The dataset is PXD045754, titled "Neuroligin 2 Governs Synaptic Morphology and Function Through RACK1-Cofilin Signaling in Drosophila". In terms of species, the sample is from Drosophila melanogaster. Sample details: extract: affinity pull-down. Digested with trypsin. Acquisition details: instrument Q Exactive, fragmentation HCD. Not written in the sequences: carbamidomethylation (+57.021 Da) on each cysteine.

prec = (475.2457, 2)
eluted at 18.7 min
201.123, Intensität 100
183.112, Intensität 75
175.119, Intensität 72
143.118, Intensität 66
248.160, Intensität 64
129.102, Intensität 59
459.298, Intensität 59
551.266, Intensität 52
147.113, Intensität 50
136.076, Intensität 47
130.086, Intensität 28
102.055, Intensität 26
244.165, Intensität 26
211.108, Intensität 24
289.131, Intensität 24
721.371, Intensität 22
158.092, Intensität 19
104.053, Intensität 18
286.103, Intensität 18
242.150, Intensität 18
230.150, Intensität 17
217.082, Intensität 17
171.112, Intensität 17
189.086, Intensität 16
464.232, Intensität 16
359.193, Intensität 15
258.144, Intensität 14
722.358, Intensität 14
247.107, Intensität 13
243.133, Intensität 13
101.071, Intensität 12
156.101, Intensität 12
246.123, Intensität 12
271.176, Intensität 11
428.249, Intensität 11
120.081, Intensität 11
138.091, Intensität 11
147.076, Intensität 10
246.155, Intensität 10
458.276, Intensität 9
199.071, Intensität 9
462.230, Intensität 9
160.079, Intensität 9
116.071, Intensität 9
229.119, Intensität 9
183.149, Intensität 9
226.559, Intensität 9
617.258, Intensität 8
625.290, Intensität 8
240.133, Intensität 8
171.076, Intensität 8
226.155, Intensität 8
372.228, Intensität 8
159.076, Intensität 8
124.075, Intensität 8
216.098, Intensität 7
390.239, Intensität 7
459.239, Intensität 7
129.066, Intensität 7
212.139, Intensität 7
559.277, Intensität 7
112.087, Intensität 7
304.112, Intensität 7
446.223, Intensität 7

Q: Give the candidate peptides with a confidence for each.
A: EVGISSETK 0.99

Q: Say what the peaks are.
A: y1 147.11 | y2 248.16 | y4 464.23 | y5 551.27 | y7 721.37 | b2 229.12 | y1-H2O 129.10 | y1-NH3 130.09 | y2-H2O 230.15 | y3-H2O 359.19 | y4-H2O 446.22 | b2-H2O 211.11 | a1 102.06 | a2 201.12 | a3 258.14 | int SSE-H2O 286.10 | int SSE 304.11

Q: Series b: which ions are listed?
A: b2.

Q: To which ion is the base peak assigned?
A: m/z 201.123 is due to a2, that is, the first 2 residues (EV), charge 1+, minus CO.